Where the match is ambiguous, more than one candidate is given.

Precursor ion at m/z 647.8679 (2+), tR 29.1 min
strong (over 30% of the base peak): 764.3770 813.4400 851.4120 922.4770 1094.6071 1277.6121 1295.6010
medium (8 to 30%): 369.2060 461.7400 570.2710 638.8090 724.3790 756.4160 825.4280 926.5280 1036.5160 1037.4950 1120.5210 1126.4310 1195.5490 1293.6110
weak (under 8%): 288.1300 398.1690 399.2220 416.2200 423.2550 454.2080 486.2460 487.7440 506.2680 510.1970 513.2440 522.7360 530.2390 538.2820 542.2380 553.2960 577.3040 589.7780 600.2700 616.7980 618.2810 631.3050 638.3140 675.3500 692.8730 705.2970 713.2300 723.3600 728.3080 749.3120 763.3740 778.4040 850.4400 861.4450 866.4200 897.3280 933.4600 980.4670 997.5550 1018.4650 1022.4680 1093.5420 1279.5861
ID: SLPAIGPNEVGIK, probability 90%
Modified residues: none
Elemental formula: C58H99N15O18
Theoretical neutral mass: 1293.7293 Da
Share of listed intensity explained: 19%
Bonds covered: 5 of 12
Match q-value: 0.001
Source protein: Enoyl reductase (ER) domain-containing protein (PDIGIT_LOCUS5992, A0A9W4XI97)
Residues: 25-37
Measured neutral mass: 1293.721 Da
Order taken from the database: S1-L2, P7-K13
Fragment assignments:
1094.61,y11
813.44,y8
369.21,b4
926.53,y9
756.42,y7
997.56,y10
861.45,b9-H2O

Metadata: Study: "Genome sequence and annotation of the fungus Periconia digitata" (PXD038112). Sample from Periconia digitata. Mycelium ground in liquid nitrogen, sequential Tris/NaCl/urea/guanidine extraction, reduction, alkylation, trypsin digestion, C18 cleanup; nanoUHPLC timsTOF Pro PASEF DDA, Aurora C18 column, 57 min gradient. Experimental condition: strain: Y3 (CNCM I-4278); material: mycelium. Digested with trypsin. For these measurements the instrument was timsTOF Pro.